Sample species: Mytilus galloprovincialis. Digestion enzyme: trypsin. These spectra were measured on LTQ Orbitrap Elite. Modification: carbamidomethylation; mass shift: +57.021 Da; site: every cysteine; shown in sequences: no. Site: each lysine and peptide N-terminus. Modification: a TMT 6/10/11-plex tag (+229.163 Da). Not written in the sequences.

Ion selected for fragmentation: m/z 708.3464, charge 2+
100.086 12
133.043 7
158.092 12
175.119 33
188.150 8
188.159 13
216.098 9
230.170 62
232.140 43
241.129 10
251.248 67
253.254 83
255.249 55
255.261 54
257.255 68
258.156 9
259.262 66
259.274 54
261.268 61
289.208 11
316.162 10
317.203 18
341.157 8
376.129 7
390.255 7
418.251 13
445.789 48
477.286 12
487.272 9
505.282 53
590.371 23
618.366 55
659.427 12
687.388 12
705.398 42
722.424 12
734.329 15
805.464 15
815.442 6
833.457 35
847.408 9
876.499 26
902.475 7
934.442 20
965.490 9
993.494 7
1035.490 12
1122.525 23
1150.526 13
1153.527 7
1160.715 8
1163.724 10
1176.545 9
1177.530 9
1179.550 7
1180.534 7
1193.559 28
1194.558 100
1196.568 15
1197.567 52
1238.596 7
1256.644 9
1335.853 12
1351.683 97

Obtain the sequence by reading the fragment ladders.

With a charge of 2+, the precursor at m/z 708.3464 amounts to 1414.678 Da as a neutral molecule.

b series | from N-terminus | start H+ (1.007):
b1 317.203: +316.196 = S with the terminal +229.16
b2 418.251: +101.048 = T
b3 505.282: +87.031 = S
b4 618.366: +113.084 = L/I
b5 705.398: +87.032 = S
b6 833.457: +128.059 = Q
b7 993.494: +160.037 = C(+57.02)
Gap from the last b ion to MH+ - H2O: 404.18 = a gap, not read here

The steps fix STSLSQC[404.18 Da], where a mass stands for residues that they leave open. Any L could be I.

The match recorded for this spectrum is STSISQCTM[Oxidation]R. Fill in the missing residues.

- TM[Oxidation]R: calculated 404.184, observed 404.18
Calculated mass 1414.675 Da; observed 1414.678 Da.

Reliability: 99%
Annotated peaks:
Imm-C(cam): 133.04
y1-NH3: 158.09
y1: 175.12
intact tag: 230.17
y2-CH4SO: 258.16
a1: 289.21
b1: 317.20
a2: 390.26
b2: 418.25
a3: 477.29
b3-H2O: 487.27
b3: 505.28
a4: 590.37
b4: 618.37
b5-H2O: 687.39
b5: 705.40
y6-CH4SO: 734.33
a6: 805.46
b6-H2O: 815.44
b6: 833.46
y7-CH4SO: 847.41
y8-CH4SO: 934.44
a7: 965.49
b7: 993.49
y9-CH4SO: 1035.49